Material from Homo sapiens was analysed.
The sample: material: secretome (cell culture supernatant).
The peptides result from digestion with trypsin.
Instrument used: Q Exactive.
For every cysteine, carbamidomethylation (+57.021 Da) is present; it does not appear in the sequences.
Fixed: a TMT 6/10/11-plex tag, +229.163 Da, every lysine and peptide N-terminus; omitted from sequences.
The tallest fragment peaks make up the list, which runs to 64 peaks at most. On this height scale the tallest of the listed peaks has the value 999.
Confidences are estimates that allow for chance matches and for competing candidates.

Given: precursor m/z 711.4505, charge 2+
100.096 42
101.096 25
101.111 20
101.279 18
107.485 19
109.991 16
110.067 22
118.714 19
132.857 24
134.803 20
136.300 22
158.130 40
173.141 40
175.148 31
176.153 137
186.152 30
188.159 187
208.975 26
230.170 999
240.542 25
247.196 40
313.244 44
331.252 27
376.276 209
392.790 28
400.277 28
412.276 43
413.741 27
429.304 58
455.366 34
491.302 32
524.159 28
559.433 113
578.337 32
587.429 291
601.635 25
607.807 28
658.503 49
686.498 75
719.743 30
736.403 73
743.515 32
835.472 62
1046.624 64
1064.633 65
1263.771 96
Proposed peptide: KVGTSDK (prob. 99%)
Molecular formula: C54[13C]12H115N12[15N]3O18 | Backbone bonds with an ion: 6 of 6 | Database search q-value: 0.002 | Taxon: Homo sapiens | Measured neutral mass: 1420.886 Da
Fragment matches: 230.17 -> tag ion, 376.28 -> y(1), 491.30 -> y(2), 559.43 -> a(1), 578.34 -> y(3), 587.43 -> b(1), 658.50 -> a(2), 686.50 -> b(2), 736.40 -> y(5), 743.52 -> b(3), 835.47 -> y(6), 1046.62 -> b(6)